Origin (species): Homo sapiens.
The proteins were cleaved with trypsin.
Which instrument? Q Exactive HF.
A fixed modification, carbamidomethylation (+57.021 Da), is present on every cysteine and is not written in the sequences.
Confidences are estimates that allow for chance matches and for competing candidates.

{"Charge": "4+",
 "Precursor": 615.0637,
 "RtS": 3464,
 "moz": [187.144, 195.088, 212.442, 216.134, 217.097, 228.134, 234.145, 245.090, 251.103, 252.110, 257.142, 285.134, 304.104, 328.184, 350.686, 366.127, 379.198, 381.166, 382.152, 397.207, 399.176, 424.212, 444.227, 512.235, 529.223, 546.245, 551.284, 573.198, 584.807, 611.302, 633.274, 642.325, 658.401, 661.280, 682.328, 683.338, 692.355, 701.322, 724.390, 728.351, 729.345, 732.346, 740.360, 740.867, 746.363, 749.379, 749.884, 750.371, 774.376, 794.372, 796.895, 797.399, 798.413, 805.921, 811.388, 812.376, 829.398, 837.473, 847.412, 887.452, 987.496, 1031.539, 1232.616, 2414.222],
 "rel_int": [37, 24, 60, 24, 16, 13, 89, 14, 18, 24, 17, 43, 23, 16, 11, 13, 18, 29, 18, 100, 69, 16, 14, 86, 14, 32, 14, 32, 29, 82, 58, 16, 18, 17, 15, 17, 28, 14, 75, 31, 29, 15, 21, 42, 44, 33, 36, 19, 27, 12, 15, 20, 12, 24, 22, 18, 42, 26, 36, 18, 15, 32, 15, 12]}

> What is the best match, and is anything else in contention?
FNHFSLTLNTNHGHILVDYSK (almost certain, 99%)

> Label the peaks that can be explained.
195.09 = int(HG), 216.13 = y2-H2O, 228.13 = int(LN), 234.15 = y2, 245.09 = b2-NH3, 251.10 = int(YS), 252.11 = int(NH), 257.14 = int(HF-CO), 285.13 = int(HF), 328.18 = int(LVD), 366.13 = int(DYS), 379.20 = y3-H2O, 381.17 = b3-H2O, 382.15 = b3-NH3, 397.21 = y3, 399.18 = b3, 424.21 = b7++, 512.24 = y4, 529.22 = b4-NH3, 546.25 = b4, 584.81 = y10++, 611.30 = y5, 633.27 = b5, 683.34 = y12-H2O++, 692.36 = y12++, 724.39 = y6, 728.35 = b6-H2O, 729.35 = b6-NH3, 740.36 = y13-H2O++, 740.87 = y13-NH3++, 746.36 = b6, 749.38 = y13++, 749.88 = y13++ isotope, 797.40 = y14-NH3++, 805.92 = y14++, 829.40 = b7-H2O, 837.47 = y7, 847.41 = b7, 1031.54 = y9

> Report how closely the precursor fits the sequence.
Theory gives m/z 615.0632; the error is then +0.8 ppm.

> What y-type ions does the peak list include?
y2, y3, y4, y5, y6, y7, y9, y10, y12, y13 and y14.

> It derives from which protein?
Glucose-6-phosphate isomerase (GPI, P06744), residues 37 to 57.